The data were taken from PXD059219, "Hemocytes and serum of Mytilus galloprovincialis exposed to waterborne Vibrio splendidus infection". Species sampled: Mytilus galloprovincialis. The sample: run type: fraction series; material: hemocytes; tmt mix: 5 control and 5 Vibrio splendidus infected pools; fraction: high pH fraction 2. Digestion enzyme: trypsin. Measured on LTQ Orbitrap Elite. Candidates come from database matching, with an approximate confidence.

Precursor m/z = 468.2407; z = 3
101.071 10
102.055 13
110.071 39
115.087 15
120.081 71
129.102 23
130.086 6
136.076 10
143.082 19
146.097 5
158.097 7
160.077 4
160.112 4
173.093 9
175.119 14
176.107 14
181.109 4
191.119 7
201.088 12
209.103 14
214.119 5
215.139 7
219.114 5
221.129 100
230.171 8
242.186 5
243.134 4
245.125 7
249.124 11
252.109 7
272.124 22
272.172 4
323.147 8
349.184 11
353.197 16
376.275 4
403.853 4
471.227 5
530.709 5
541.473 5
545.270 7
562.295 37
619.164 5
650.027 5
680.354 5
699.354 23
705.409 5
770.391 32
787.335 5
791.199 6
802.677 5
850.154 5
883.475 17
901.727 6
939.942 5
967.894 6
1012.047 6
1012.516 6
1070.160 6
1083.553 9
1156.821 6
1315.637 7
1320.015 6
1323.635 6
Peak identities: immonium E 102.055, immonium H 110.071, int(AA-CO) 115.087, immonium F 120.081, int(AA) 143.082, int(AE-CO) 173.093, y1 175.119, int(AH-CO) 181.109, int(FA-CO) 191.119, int(AE) 201.088, int(AH) 209.103, int(NV) 214.119, int(EI-CO) 215.139, int(FA) 219.114, a2 221.129, int(EI) 243.134, y2-NH3 245.125, b2 249.124, int(HN) 252.109, int(AAE) 272.124, int(AHN) 323.147, y3 349.184, y5-NH3 545.270, y5 562.295, y6 699.354, y7 770.391, y8 883.475, y9 1012.516, y10 1083.553
Peptide call: TFAAEIAHNVSSR
Reliability: 99%
PTMs: none; Matched intensity: 69%; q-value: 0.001; Source protein: 60S ribosomal protein L32 (MGAL_10B075356, A0A8B6HBC0); Protein positions: 93-105; Measured neutral mass: 1401.700 Da; Order not shown by the fragments: T1-F2, N9-V10